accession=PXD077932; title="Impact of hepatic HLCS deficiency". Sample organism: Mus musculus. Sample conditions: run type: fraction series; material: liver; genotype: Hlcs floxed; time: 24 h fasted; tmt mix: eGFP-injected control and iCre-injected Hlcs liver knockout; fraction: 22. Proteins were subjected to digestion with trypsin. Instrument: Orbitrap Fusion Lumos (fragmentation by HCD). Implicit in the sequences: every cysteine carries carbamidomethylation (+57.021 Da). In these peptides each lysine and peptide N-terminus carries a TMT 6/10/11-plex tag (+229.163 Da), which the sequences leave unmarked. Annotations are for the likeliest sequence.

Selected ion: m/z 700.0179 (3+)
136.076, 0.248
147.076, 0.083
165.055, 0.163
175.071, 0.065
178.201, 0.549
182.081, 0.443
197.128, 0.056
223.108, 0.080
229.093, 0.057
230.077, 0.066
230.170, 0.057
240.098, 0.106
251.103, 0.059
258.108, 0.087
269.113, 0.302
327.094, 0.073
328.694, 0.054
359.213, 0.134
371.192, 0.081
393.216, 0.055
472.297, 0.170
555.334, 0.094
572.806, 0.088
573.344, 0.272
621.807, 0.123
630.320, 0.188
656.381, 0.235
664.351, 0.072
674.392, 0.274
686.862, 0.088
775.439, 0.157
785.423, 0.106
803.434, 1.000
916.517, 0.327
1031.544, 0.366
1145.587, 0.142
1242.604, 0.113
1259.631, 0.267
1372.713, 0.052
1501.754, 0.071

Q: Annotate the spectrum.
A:
ion	m/z
y1+	182.081
y2+	269.113
b1+	359.213
b2+	472.297
b3+	573.344
b4+	674.392
b5+	803.434
b6+	916.517
b7+	1031.544
b8+	1145.587
b9+	1259.631
b10+	1372.713
b11+	1501.754
y2-H2O+	251.103
b3-H2O+	555.334
b4-H2O+	656.381
b5-H2O+	785.423
b9-NH3+	1242.604
a5+	775.439
internal SS-CO	147.076
internal SS	175.071
internal NN	229.093
internal DN	230.077
internal EQ-H2O	240.098
internal EQ	258.108
internal IEQ	371.192
immonium Y	136.076
cleaved tag	230.170

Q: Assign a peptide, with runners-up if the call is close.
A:
* ELTTEIDNNIEQISSY (near certain, 99%)

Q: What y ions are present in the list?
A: y1 and y2.

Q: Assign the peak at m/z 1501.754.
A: The peak at m/z 1501.754 comes from b11+, that is, the first 11 residues (ELTTEIDNNIE), charge 1+.

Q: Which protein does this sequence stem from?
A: Keratin, type I cytoskeletal 10 (KRT10, P13645, Homo sapiens), residues 346 to 361.